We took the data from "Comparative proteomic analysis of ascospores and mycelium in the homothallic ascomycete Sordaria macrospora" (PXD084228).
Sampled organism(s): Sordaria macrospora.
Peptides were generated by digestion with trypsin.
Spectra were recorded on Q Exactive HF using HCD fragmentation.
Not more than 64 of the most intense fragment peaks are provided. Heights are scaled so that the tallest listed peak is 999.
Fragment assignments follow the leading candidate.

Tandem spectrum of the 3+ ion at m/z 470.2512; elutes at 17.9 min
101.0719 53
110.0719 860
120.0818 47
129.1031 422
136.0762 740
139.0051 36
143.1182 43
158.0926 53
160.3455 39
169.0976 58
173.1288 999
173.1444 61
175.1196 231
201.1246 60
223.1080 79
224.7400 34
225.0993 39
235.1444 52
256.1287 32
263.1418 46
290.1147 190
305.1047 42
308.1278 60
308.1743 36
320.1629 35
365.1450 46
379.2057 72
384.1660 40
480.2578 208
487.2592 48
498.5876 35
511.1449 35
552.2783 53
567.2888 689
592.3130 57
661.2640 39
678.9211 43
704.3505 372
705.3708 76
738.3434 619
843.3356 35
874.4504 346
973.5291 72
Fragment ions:
110.0719  Imm-H
136.0762  Imm-Y
567.2888  y5
704.3505  y6
874.4504  y8
175.1196  y1
480.2578  y4
290.1147  int. GSY-H2O
379.2057  y3
973.5291  y9
308.1278  int. GSY
169.0976  b2-NH3
592.3130  b6
158.0926  y1-NH3
235.1444  int. YV-CO
487.2592  y9++
120.0818  Imm-F
263.1418  int. YV
225.0993  int. HS
308.1743  int. GIH
320.1629  int. YVG
256.1287  b3-NH3
Best hit: KGSYVGIHSTGFR, very high
Mods: none
Formula: C63H97N19O18
Precursor error: +4.2 ppm
Share of listed intensity explained: 60%
Protein match: ATP-dependent RNA helicase SUB2 (SMACR_05233, A0A8S8ZT97)
Species: Sordaria macrospora
Order not shown by the fragments: K1-Y4, G11-F12